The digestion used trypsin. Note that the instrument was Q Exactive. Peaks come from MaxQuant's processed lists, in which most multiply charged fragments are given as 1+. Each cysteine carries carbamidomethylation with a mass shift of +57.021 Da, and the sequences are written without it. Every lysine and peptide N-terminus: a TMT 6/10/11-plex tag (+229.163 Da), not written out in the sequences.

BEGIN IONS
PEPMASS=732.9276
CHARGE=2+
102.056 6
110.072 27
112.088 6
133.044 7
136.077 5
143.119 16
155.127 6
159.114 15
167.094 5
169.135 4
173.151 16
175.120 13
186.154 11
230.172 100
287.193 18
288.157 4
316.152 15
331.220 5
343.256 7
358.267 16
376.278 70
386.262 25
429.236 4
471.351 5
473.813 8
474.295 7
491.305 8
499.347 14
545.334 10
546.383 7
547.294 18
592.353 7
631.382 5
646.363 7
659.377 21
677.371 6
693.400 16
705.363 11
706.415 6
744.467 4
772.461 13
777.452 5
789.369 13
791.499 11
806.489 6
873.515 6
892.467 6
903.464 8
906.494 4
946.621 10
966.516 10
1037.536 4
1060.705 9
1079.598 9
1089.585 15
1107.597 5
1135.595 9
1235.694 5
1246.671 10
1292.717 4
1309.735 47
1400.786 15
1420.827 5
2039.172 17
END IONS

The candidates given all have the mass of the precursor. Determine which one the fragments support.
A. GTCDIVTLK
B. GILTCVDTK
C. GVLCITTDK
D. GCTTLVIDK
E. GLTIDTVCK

Option C.

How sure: 99%
Annotated peaks:
- y1, 376.28
- y2, 491.31
- y3, 592.35
- y4, 693.40
- y5, 806.49
- y6, 966.52
- y7, 1079.60
- b1, 287.19
- b2, 386.26
- b3, 499.35
- b4, 659.38
- b5, 772.46
- b6, 873.52
- b8, 1089.59
- a2, 358.27
- a3, 471.35
- a4, 631.38
- a5, 744.47
- imm C(cam), 133.04
- cleaved tag, 230.17